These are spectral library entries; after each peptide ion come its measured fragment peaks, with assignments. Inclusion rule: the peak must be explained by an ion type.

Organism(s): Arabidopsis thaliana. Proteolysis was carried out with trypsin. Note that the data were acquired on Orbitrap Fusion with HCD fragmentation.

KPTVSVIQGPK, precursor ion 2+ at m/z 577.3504
-----
  m=84.080 h=59 "immonium K-NH3"
  m=101.107 h=5 "a1"
  m=129.102 h=32 "y1-H2O"
  m=147.113 h=7 "y1"
  m=171.113 h=10 "internal-PT-CO"
  m=181.097 h=7 "internal-PT-H2O"
  m=199.108 h=17 "internal-PT"
  m=208.144 h=7 "b2-H2O"
  m=209.129 h=10 "b2-NH3"
  m=226.155 h=44 "b2"
  m=244.165 h=13 "y2"
  m=298.177 h=5 "b6-NH3 2+"
  m=301.188 h=24 "y3"
  m=411.239 h=4 "y4-H2O"
  m=412.224 h=9 "y4-NH3"
  m=426.273 h=5 "b4"
  m=429.248 h=17 "y4"
  m=513.307 h=46 "b5"
  m=542.332 h=16 "y5"
  m=568.349 h=59 "precursor-H2O 2+"
  m=568.842 h=48 "precursor-NH3 2+"
  m=612.369 h=6 "b6"
  m=641.406 h=11 "y6"
  m=725.443 h=5 "b7"
  m=728.435 h=62 "y7"
  m=827.506 h=49 "y8"
  m=853.511 h=8 "b8"
  m=910.548 h=19 "b9"
  m=928.554 h=70 "y9"
  m=1025.608 h=100 "y10"
-----
Certainty: 0.99

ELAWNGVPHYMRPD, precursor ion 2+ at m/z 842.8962
-----
  m=136.075 h=3 "immonium Y"
  m=159.091 h=12 "immonium W"
  m=172.071 h=2 "internal-NG"
  m=197.128 h=3 "internal-VP"
  m=215.138 h=19 "a2"
  m=225.123 h=4 "b2-H2O"
  m=231.097 h=2 "y2"
  m=235.117 h=5 "internal-PH"
  m=243.133 h=14 "b2"
  m=258.123 h=3 "internal-AW"
  m=296.160 h=3 "b3-H2O"
  m=301.127 h=3 "internal-WN"
  m=314.170 h=8 "b3"
  m=358.151 h=5 "internal-WNG"
  m=387.198 h=3 "y3"
  m=458.209 h=8 "y7 2+"
  m=482.241 h=3 "b4-H2O"
  m=518.236 h=5 "y4"
  m=593.280 h=2 "y10 2+"
  m=597.264 h=2 "b5-NH3"
  m=653.302 h=5 "b6-H2O"
  m=671.319 h=3 "b6"
  m=677.806 h=2 "y11-NH3 2+"
  m=681.300 h=8 "y5"
  m=685.322 h=6 "internal-PHYMR"
  m=686.312 h=3 "y11 2+"
  m=721.834 h=4 "y12 2+"
  m=818.361 h=5 "y6"
  m=834.390 h=3 "precursor-NH3 2+"
  m=898.387 h=4 "y7-NH3"
  m=915.412 h=100 "y7"
  m=1014.472 h=3 "y8"
  m=1071.500 h=20 "y9"
  m=1168.521 h=3 "y10-NH3"
  m=1185.542 h=20 "y10"
  m=1371.624 h=7 "y11"
  m=1442.665 h=6 "y12"
-----
Certainty: 0.99

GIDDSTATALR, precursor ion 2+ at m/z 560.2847
-----
  m=86.096 h=16 "immonium L/I"
  m=143.118 h=100 "a2"
  m=171.113 h=26 "b2"
  m=175.119 h=9 "y1"
  m=185.056 h=1 "internal-DS-H2O"
  m=185.129 h=2 "internal-AL"
  m=201.124 h=1 "internal-ID-CO"
  m=203.066 h=4 "internal-DS"
  m=229.118 h=2 "internal-ID"
  m=231.061 h=4 "internal-DD"
  m=271.177 h=2 "y2-NH3"
  m=286.140 h=8 "b3"
  m=288.204 h=3 "y2"
  m=300.083 h=2 "internal-DDS-H2O"
  m=318.094 h=3 "internal-DDS"
  m=359.240 h=6 "y3"
  m=401.169 h=2 "b4"
  m=443.260 h=1 "y4-NH3"
  m=460.287 h=15 "y4"
  m=488.198 h=1 "b5"
  m=531.325 h=23 "y5"
  m=551.276 h=5 "precursor-H2O 2+"
  m=614.357 h=2 "y6-H2O"
  m=632.371 h=22 "y6"
  m=701.391 h=2 "y7-H2O"
  m=719.403 h=31 "y7"
  m=816.417 h=2 "y8-H2O"
  m=834.429 h=29 "y8"
  m=931.443 h=9 "y9-H2O"
  m=949.455 h=69 "y9"
-----
Certainty: 0.99

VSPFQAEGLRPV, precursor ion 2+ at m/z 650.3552
-----
  m=101.070 h=4 "immonium Q"
  m=120.080 h=15 "immonium F"
  m=157.096 h=4 "internal-SP-CO"
  m=159.112 h=14 "a2"
  m=167.081 h=2 "internal-SP-H2O"
  m=185.092 h=3 "internal-SP"
  m=187.106 h=12 "b2"
  m=215.138 h=24 "y2"
  m=217.133 h=51 "internal-PF-CO"
  m=245.128 h=36 "internal-PF"
  m=266.150 h=6 "b3-H2O"
  m=276.134 h=10 "internal-FQ"
  m=332.159 h=7 "internal-SPF"
  m=371.239 h=17 "y3"
  m=373.186 h=35 "internal-PFQ"
  m=426.239 h=12 "y8-H2O 2+"
  m=435.244 h=4 "y8 2+"
  m=444.224 h=9 "internal-PFQA"
  m=460.217 h=7 "internal-SPFQ"
  m=484.321 h=6 "y4"
  m=508.779 h=5 "y9 2+"
  m=541.345 h=48 "y5"
  m=548.296 h=2 "y10-H2O 2+"
  m=548.792 h=13 "y10-NH3 2+"
  m=557.305 h=81 "y10 2+"
  m=573.268 h=7 "internal-PFQAE"
  m=600.822 h=20 "y11 2+"
  m=641.345 h=4 "precursor-H2O 2+"
  m=652.378 h=4 "y6-H2O"
  m=670.387 h=46 "y6"
  m=741.424 h=100 "y7"
  m=851.475 h=6 "y8-H2O"
  m=852.457 h=17 "y8-NH3"
  m=869.484 h=99 "y8"
  m=1016.551 h=45 "y9"
  m=1085.567 h=3 "b10"
  m=1113.605 h=41 "y10"
  m=1200.625 h=6 "y11"
-----
Certainty: 0.99

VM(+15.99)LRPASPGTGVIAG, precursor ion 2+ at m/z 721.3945
-----
  m=147.076 h=9 "y2"
  m=157.133 h=5 "internal-IA-CO"
  m=185.128 h=19 "internal-IA"
  m=238.119 h=4 "internal-PAS-H2O"
  m=247.110 h=8 "b2"
  m=256.129 h=7 "internal-PAS"
  m=260.160 h=9 "y3"
  m=270.181 h=4 "internal-GVI"
  m=313.150 h=6 "internal-ASPG"
  m=463.246 h=4 "b9 2+"
  m=504.767 h=15 "b10-H2O 2+"
  m=513.772 h=13 "b10 2+"
  m=516.295 h=17 "b4"
  m=525.299 h=5 "internal-PGTGVI"
  m=533.277 h=72 "b11-H2O 2+"
  m=542.283 h=100 "b11 2+"
  m=582.811 h=9 "b12-H2O 2+"
  m=591.817 h=39 "b12 2+"
  m=648.360 h=5 "b13 2+"
  m=671.377 h=6 "y8"
  m=684.385 h=8 "b6"
  m=753.407 h=11 "b7-H2O"
  m=771.415 h=40 "b7"
  m=925.485 h=6 "b9"
  m=1019.556 h=6 "b11-CH4SO"
  m=1026.531 h=7 "b10"
  m=1083.557 h=78 "b11"
  m=1118.629 h=18 "b12-CH4SO"
  m=1154.636 h=23 "a12"
  m=1182.625 h=61 "b12"
-----
Certainty: 0.99